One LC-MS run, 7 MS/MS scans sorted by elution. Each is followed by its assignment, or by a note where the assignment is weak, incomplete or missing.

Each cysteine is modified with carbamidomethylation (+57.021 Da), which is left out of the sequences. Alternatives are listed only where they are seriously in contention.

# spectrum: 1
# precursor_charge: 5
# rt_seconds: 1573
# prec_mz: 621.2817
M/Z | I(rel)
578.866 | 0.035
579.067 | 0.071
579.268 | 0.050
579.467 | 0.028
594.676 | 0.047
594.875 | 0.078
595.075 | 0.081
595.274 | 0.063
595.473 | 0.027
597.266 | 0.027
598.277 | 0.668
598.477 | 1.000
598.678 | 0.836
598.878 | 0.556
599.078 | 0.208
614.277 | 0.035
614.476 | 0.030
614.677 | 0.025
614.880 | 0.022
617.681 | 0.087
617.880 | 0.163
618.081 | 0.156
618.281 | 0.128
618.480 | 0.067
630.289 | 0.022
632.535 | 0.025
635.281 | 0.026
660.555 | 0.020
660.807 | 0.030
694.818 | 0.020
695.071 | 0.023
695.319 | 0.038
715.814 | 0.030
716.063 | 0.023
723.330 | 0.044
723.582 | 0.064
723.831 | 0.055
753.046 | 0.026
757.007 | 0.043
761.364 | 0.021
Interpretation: DPGGHLWEQGHVSPCARFNQGHSCGSPK
ID confidence: 0.60
Neutral mass: 3101.372 Da
Peak assignments:
y26(5+)	578.87
y26(5+) 13C	579.07
y26(5+) 13C2	579.27
y26(5+) 13C3	579.47
y16(3+)	597.27
y27(5+)	598.28
y27(5+) 13C	598.48
y27(5+) 13C2	598.68
y27(5+) 13C3	598.88
precursor-H2O(5+)	617.68
precursor-NH3(5+)	617.88
precursor-NH3(5+) 13C	618.08
precursor-NH3(5+) 13C2	618.28
precursor-NH3(5+) 13C3	618.48
y17(3+)	630.29
y6	635.28
y13(2+)	723.33
y13(2+) 13C	723.83

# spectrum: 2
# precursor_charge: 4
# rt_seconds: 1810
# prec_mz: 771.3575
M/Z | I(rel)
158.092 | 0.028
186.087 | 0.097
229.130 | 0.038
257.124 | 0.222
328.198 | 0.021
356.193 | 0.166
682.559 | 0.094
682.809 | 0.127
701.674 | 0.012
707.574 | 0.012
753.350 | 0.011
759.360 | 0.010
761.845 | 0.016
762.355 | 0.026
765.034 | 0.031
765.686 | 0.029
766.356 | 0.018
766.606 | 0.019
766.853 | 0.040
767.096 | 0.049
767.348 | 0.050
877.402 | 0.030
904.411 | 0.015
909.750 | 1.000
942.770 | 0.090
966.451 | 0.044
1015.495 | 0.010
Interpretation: NAAVPPEQAHSCGWGTEGCPCLRSTAIR
ID confidence: 0.60
Neutral mass: 3081.401 Da
Peak assignments:
a2	158.09
b2	186.09
a3	229.13
b3	257.12
a4	328.20
b4	356.19
precursor-H2O(4+)	766.85
precursor-NH3(4+)	767.10
precursor-NH3(4+) 13C	767.35
y23(3+)	877.40
y24(3+)	909.75
y25(3+)	942.77
y26(3+)	966.45
b10	1015.50

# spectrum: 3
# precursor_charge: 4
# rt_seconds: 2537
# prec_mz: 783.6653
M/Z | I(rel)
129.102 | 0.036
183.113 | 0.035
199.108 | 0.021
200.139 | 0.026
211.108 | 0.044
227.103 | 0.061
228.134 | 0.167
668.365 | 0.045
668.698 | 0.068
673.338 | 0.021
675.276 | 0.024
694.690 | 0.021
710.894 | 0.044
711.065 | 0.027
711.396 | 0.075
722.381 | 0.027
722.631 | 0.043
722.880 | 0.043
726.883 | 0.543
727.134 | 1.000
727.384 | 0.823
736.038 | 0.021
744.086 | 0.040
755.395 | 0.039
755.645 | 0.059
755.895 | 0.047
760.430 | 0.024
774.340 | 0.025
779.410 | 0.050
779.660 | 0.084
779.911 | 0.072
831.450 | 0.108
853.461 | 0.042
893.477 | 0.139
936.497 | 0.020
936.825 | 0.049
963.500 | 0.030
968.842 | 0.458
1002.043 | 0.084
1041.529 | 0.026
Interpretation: LNPEWFDVKPTVGEVTLNHLPAQASGRR
ID confidence: 0.90
Chemical formula: C140H219N41O41; Bond coverage: 12 of 27; Neutral mass: 3130.632 Da
Peak assignments:
PT internal	199.11
a2	200.14
b2-NH3	211.11
PE internal	227.10
b2	228.13
y19(3+)	668.37
y19(3+) 13C	668.70
PEWFD internal	675.28
y13(2+)	710.89
y20(3+)	711.07
y13(2+) 13C	711.40
y26(4+)	726.88
y26(4+) 13C	727.13
y26(4+) 13C2	727.38
y21(3+)	744.09
y27(4+)	755.40
y27(4+) 13C	755.65
y27(4+) 13C2	755.90
y14(2+)	760.43
precursor-NH3(4+)	779.41
precursor-NH3(4+) 13C	779.66
precursor-NH3(4+) 13C2	779.91
y23(3+)	831.45
y16(2+)	853.46
y24(3+)	893.48
y25(3+)	936.50
y25(3+) 13C	936.83
b17(2+)	963.50
y26(3+)	968.84
y19(2+)	1002.04

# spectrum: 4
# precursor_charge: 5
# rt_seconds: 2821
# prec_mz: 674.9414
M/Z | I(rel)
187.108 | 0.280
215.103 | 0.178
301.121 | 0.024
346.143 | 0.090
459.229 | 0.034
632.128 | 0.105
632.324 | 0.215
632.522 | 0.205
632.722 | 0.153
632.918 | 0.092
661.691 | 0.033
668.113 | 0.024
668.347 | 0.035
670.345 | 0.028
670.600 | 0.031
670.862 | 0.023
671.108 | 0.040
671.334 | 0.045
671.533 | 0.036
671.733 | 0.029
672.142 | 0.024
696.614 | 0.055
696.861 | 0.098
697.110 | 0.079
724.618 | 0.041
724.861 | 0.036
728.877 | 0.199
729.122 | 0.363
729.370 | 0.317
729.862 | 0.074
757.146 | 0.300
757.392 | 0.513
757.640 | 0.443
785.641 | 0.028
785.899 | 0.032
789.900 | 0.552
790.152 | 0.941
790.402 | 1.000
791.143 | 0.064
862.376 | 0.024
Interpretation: DVMLENYCHLISVGCHMTKPDVILKLER
ID confidence: 0.60
Neutral mass: 3369.671 Da
Peak assignments:
a2	187.11
b2	215.10
b3	346.14
b4	459.23
y17(3+)	661.69
precursor-H2O(5+)	671.33
precursor-NH3(5+)	671.53
precursor-NH3(5+) 13C	671.73

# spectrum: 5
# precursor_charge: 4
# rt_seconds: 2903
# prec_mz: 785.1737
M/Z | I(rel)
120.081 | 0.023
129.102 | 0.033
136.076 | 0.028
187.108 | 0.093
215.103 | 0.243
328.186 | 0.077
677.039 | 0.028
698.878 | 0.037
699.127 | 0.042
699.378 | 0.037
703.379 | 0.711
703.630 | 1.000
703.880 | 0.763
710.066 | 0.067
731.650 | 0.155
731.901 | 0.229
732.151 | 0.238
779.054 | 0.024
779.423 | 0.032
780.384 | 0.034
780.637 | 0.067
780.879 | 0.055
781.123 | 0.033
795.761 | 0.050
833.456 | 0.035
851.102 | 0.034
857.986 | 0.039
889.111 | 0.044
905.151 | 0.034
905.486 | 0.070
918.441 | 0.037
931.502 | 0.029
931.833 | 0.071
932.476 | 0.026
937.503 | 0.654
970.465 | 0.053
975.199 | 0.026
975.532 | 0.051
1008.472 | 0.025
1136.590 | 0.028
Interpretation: DVLPGGTIIQDWQPYRPSESNLRLLAAK
ID confidence: 0.90
Chemical formula: C141H225N39O42; Bond coverage: 8 of 27; Neutral mass: 3136.666 Da
Peak assignments:
y1-H2O	129.10
immonium Y	136.08
a2	187.11
b2	215.10
b3	328.19
y17(3+)	677.04
y25(4+)	703.38
y25(4+) 13C	703.63
y25(4+) 13C2	703.88
y26(4+)	731.65
y26(4+) 13C	731.90
y26(4+) 13C2	732.15
y20(3+)	795.76
y21(3+)	833.46
y15(2+)	857.99
y24(3+)	905.15
y24(3+) 13C	905.49
y25(3+)	937.50
y26(3+)	975.20
y26(3+) 13C	975.53
y19(2+)	1136.59

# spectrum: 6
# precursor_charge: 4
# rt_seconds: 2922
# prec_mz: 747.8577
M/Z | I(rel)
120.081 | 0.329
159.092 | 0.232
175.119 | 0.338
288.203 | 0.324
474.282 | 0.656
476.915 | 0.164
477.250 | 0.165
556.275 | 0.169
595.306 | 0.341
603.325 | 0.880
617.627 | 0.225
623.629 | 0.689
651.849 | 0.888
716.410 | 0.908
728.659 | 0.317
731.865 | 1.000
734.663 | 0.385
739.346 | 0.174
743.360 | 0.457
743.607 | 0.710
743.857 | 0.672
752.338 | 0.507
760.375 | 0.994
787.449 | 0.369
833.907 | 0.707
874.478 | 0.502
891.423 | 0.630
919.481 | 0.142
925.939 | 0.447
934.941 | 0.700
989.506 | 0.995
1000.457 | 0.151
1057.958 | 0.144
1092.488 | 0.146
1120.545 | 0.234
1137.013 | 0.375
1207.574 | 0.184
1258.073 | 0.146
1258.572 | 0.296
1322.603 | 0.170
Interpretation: RAQAKPGPGGPGDICGFDSMDSALEWLR
ID confidence: 0.99
Chemical formula: C128H198N38O41S2; Bond coverage: 15 of 27; Neutral mass: 2987.402 Da
Peak assignments:
immonium F	120.08
immonium W	159.09
y1	175.12
y2	288.20
y3	474.28
b17(3+)	556.28
b13(2+)	595.31
y4	603.33
b19(3+)	623.63
b14(2+)	651.85
y5	716.41
b15(2+)	731.87
b22(3+)	734.66
precursor-H2O(4+)	743.36
precursor-NH3(4+)	743.61
precursor-NH3(4+) 13C	743.86
b16(2+)	760.38
y6	787.45
b17(2+)	833.91
y7	874.48
b18(2+)	891.42
b19-H2O(2+)	925.94
b19(2+)	934.94
y8	989.51
b20(2+)	1000.46
b22-H2O(2+)	1092.49
y9	1120.55
b23(2+)	1137.01
y10	1207.57
b25(2+)	1258.07
b25(2+) 13C	1258.57
y11	1322.60

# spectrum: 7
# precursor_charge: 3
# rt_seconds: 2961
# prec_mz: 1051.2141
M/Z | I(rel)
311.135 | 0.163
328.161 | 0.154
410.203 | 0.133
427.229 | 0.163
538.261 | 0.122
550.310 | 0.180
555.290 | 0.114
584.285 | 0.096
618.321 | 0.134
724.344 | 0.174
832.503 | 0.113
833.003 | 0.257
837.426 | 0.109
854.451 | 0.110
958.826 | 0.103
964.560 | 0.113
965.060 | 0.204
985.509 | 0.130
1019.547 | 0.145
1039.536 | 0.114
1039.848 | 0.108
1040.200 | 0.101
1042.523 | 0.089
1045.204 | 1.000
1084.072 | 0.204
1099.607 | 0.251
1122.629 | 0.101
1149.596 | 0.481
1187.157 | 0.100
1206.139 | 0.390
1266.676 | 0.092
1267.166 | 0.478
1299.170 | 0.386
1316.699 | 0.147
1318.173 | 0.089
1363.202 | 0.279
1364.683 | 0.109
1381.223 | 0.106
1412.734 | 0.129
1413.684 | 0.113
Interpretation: QAQVQWLMEENAALQAQIPELQKSQAAK
ID confidence: 0.90
Chemical formula: C137H223N39O44S; Bond coverage: 8 of 27; Neutral mass: 3150.620 Da
Peak assignments:
b3-NH3	311.14
b3	328.16
b4-NH3	410.20
b4	427.23
b5-NH3	538.26
y10(2+)	550.31
b5	555.29
b6-NH3	724.34
b7-NH3	837.43
b7	854.45
y19(2+)	1019.55
precursor-H2O(3+)	1045.20
y20(2+)	1084.07
y10	1099.61
y21(2+)	1149.60
y22(2+)	1206.14
y23(2+)	1299.17
y24(2+)	1363.20
y25(2+)	1412.73

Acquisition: Experimental condition: run type: standard. Frag. method: HCD. Material: synthetic peptides.